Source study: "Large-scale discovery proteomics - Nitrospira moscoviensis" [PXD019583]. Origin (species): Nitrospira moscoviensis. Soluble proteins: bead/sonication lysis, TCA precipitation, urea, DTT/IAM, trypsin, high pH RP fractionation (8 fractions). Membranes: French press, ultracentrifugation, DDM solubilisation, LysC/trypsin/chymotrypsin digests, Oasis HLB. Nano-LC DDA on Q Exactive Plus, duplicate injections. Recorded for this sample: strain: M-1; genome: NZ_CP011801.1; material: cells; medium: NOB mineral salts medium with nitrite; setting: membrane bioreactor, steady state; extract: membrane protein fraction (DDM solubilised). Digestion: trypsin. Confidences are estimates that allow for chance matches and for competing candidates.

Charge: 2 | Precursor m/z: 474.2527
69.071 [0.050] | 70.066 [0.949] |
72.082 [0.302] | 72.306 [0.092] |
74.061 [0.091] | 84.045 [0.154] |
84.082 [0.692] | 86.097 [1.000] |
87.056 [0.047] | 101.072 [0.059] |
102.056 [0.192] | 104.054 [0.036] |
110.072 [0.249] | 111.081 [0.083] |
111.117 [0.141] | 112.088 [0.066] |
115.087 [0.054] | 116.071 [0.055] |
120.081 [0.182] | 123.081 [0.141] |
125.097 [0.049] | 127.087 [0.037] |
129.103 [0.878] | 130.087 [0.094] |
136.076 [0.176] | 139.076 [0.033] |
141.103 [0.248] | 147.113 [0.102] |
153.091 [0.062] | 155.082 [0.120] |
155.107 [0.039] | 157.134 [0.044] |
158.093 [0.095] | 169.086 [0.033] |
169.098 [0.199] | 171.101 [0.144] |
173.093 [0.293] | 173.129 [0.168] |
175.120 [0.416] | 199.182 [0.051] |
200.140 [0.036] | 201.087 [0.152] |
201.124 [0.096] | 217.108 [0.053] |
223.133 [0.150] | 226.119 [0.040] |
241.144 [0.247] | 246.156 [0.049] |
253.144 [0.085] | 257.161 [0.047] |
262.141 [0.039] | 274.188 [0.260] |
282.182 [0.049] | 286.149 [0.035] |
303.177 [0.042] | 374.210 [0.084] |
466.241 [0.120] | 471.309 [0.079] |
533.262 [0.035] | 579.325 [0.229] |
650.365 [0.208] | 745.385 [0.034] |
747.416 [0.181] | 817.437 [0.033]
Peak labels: y1 +R 175.120, y2 +Q 303.177, y3 +Y 466.241, y4 +L 579.325, y5 +A 650.365, y6 +P 747.416, y6 2+ 374.210, b2 +AE 201.087, y1-NH3 158.093, y2-NH3 286.149, a2 173.093, internal PAL 282.182, imm(P) 70.066, imm(E-H2O) 84.045, imm(L/I) 86.097, imm(Q) 101.072, imm(E) 102.056, imm(R-NH3) 112.088, imm(Y) 136.076
Interpretation: AEPALYQR (99%)
Modifications: none
Chemical formula: C42H66N12O13
Theoretical neutral mass: 946.4872 Da
Bonds covered: 6 of 7
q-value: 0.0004
Taxon: Nitrospira moscoviensis
Measured neutral mass: 946.491 Da
Order not fixed by the main ion series: A1-E2